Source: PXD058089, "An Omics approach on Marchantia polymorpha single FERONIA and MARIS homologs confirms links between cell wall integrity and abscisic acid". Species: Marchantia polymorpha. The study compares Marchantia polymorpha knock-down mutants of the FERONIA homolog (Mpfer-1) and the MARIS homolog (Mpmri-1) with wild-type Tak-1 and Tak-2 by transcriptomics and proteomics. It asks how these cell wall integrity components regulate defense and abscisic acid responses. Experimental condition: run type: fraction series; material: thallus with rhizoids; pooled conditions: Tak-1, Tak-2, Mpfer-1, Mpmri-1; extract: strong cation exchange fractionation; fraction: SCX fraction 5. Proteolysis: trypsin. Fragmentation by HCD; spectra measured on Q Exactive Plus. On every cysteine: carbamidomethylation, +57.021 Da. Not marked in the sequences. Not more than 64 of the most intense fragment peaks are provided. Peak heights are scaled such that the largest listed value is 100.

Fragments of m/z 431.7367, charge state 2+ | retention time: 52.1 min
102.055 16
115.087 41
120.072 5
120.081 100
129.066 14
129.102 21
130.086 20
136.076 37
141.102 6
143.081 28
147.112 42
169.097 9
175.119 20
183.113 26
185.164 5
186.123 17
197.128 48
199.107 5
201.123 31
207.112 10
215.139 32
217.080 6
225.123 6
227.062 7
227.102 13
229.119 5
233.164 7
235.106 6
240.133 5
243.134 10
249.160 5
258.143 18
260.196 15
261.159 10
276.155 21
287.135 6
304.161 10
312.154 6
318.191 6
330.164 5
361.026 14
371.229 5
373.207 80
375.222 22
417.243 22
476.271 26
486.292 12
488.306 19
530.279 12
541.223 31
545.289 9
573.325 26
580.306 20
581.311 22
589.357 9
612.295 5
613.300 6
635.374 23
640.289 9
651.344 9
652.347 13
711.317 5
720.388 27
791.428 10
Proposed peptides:
1) AAFSLPEK	near certain
Monoisotopic mass: 861.4596 Da; Precursor neutral mass: 861.459 Da; Stretches of unproven order: none
Peak annotations: 102.06 imm E; 115.09 a_2; 120.08 imm F; 129.10 y_1-H2O; 130.09 y_1-NH3; 143.08 b_2; 147.11 y_1; 258.14 y_2-H2O; 276.16 y_2; 373.21 y_3; 486.29 y_4; 573.33 y_5; 720.39 y_6; 791.43 y_7